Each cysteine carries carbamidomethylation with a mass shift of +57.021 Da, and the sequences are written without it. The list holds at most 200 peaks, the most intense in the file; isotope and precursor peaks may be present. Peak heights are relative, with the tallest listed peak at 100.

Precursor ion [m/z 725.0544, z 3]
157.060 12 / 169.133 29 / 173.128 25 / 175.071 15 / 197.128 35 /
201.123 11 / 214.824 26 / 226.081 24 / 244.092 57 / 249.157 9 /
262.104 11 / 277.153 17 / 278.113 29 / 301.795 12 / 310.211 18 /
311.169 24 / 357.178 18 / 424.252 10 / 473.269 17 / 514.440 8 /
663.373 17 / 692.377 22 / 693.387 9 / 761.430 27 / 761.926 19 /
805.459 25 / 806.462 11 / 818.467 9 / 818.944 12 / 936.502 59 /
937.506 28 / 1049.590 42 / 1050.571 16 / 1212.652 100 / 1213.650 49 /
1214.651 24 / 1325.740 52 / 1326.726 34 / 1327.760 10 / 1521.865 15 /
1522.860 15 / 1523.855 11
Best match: SSSIYNPVIYIMLNKQFR
ID confidence: very high
Chemical formula: C100H157N25O27S; Precursor mass error: +0.6 ppm; Matched intensity: 83%; Backbone bonds with an ion: 10 of 17; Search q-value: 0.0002; From protein: Rhodopsin (Rho, P15409); Stretches of unproven order: I4-Y5, P7-V8, N14-R18
Fragment annotation: 157.06 -> b2-H2O; 169.13 -> internal PV-CO; 173.13 -> internal SI-CO; 175.07 -> b2; 197.13 -> internal PV; 201.12 -> internal SI; 244.09 -> b3-H2O; 249.16 -> internal IY-CO; 262.10 -> b3; 277.15 -> internal IY; 278.11 -> internal YN; 310.21 -> internal PVI; 311.17 -> internal NPV; 357.18 -> b4-H2O; 424.25 -> internal NPVI; 663.37 -> y10^2; 692.38 -> y5; 761.43 -> y12^2; 761.93 -> y12^2 13C; 805.46 -> y6; 806.46 -> y6 13C; 818.47 -> y13^2; 936.50 -> y7; 937.51 -> y7 13C; 1049.59 -> y8; 1212.65 -> y9; 1213.65 -> y9 13C; 1214.65 -> y9 13C2; 1325.74 -> y10; 1521.87 -> y12; 1522.86 -> y12 13C; 1523.86 -> y12 13C2

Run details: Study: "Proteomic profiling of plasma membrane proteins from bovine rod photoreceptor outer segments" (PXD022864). The study covers Bos taurus and Mus musculus. Recorded for this sample: material: retina serial section; section number: 1. The proteins underwent trypsin digestion. Instrument: Q Exactive HF (fragmentation by HCD).